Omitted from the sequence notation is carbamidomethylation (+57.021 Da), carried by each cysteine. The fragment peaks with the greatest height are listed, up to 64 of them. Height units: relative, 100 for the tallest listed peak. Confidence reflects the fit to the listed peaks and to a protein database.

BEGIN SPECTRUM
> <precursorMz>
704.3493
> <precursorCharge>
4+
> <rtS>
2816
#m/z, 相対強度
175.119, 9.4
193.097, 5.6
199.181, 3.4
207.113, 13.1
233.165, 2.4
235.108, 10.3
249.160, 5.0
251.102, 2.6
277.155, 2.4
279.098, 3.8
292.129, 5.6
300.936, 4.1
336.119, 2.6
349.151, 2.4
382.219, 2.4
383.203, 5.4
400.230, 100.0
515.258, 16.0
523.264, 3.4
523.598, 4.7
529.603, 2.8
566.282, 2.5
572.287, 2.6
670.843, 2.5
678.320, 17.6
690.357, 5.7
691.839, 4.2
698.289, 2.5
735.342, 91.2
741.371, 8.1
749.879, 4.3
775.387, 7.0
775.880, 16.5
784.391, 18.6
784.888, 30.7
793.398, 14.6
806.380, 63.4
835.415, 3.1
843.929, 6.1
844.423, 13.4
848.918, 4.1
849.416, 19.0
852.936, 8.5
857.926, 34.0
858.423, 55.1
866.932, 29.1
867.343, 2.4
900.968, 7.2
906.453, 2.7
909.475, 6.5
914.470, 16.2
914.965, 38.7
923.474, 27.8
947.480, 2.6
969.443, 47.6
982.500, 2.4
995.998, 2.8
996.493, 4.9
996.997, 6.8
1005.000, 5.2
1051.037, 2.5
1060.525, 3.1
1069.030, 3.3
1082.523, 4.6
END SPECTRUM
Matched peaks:
| m/z | ion |
|---|---|
| 175.119 | y1 |
| 400.230 | y3 |
| 515.258 | y4 |
| 678.320 | y5 |
| 735.342 | y6 |
| 806.380 | y7 |
| 969.443 | y8 |
| 1082.523 | y9 |
| 349.151 | b3 |
| 749.879 | b14 2+ |
| 793.398 | b15 2+ |
| 866.932 | b16 2+ |
| 923.474 | b17 2+ |
| 1005.000 | b18 2+ |
| 1069.030 | b20 2+ |
| 382.219 | y3-H2O |
| 383.203 | y3-NH3 |
| 698.289 | b6-NH3 |
| 691.839 | b13-NH3 2+ |
| 741.371 | b14-NH3 2+ |
| 784.391 | b15-H2O 2+ |
| 784.888 | b15-NH3 2+ |
| 857.926 | b16-H2O 2+ |
| 858.423 | b16-NH3 2+ |
| 914.470 | b17-H2O 2+ |
| 914.965 | b17-NH3 2+ |
| 995.998 | b18-H2O 2+ |
| 996.493 | b18-NH3 2+ |
| 1060.525 | b20-NH3 2+ |
| 207.113 | internal SF-CO |
| 235.108 | internal SF |
| 249.160 | internal IY-CO |
| 251.102 | internal YD-CO |
| 277.155 | internal IY |
| 279.098 | internal YD |
| 292.129 | internal YAG |
| 336.119 | internal GYD |
| 996.997 | b18-NH3 2+ isotope |
Possible sequences:
1) QGYTQHGGLRPFGVSFIYAGYDPQR: strong
PTMs: none | Formula: C129H184N36O36 | Calculated monoisotopic mass: 2813.3674 Da | Precursor error: +0.2 ppm | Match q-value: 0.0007 | Neutral mass: 2813.368 Da | Order not fixed by the main ion series: Q1-Y3, T4-V14, P23-Q24

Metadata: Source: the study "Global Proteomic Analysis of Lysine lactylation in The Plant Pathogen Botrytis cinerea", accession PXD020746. The sample: organism: Botrytis cinerea; strain: B05.10; material: mycelium; genotype: wild type; medium: YEPD; extract: anti-lactyllysine enriched tryptic peptides. Cleaved with trypsin. Fragmentation was carried out by HCD, with Q Exactive HF as the instrument.